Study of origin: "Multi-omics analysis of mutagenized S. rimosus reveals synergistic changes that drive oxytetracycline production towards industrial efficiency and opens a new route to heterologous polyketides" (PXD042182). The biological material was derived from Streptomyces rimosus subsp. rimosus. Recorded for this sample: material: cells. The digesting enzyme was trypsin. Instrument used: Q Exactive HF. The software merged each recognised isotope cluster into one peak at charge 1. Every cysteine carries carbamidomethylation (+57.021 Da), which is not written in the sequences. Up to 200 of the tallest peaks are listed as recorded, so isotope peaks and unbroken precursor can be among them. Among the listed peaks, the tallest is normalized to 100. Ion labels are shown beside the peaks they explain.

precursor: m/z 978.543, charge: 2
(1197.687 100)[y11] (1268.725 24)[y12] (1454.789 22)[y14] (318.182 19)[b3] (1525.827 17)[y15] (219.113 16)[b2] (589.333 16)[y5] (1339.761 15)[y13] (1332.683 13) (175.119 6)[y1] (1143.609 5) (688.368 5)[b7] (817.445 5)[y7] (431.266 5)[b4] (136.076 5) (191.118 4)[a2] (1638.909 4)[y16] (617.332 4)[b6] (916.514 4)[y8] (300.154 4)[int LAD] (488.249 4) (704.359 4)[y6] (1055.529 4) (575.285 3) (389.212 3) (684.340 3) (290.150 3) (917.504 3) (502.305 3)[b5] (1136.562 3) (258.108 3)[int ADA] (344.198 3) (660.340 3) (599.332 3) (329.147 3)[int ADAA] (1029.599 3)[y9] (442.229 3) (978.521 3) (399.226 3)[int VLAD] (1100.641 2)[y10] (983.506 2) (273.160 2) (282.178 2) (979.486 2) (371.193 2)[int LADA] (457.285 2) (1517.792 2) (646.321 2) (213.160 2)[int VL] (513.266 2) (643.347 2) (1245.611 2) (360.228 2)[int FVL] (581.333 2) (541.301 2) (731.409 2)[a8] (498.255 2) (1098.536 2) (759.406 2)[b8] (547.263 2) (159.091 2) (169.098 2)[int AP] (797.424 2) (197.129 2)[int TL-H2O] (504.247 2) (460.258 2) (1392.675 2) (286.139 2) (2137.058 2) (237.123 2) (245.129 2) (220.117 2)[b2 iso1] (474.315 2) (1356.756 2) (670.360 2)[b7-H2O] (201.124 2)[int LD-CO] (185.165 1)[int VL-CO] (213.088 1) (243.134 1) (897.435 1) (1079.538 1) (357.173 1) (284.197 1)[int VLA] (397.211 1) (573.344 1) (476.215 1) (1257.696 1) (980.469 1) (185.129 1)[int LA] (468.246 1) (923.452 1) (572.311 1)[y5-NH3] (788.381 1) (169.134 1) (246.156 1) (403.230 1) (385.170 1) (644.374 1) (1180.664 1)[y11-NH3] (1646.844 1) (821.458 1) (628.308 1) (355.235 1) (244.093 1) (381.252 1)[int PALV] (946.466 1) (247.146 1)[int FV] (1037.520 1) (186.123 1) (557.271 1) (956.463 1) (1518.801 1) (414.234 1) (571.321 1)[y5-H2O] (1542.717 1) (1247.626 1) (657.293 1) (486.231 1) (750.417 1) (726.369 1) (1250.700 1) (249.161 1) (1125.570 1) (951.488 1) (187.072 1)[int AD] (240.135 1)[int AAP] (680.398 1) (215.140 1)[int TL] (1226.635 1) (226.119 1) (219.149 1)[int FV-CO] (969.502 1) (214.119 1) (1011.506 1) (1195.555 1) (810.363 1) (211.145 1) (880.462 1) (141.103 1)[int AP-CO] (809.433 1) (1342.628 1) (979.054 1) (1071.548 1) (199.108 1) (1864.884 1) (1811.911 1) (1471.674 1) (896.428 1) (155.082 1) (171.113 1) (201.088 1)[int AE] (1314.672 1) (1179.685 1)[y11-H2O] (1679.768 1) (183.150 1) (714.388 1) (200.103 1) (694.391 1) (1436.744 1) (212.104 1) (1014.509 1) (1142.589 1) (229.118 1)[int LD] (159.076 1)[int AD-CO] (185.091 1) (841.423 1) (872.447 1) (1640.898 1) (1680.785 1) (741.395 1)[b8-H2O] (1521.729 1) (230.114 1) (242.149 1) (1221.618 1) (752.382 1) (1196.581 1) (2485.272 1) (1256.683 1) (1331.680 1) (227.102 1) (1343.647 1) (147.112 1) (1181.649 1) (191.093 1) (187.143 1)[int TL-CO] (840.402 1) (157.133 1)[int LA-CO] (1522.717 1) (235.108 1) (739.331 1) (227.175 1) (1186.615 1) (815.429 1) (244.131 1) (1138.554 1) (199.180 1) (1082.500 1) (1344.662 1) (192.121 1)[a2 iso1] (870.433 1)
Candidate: AFVLADAAPALVLDAETLR
Conf.: high, 99%
Modified residues: none
Share of listed intensity explained: 62%
Cleavages seen: 14 of 18
Taxon: Streptomyces rimosus
Measured neutral mass: 1955.071 Da
Residues whose order the peaks leave open: A1-F2, A15-L18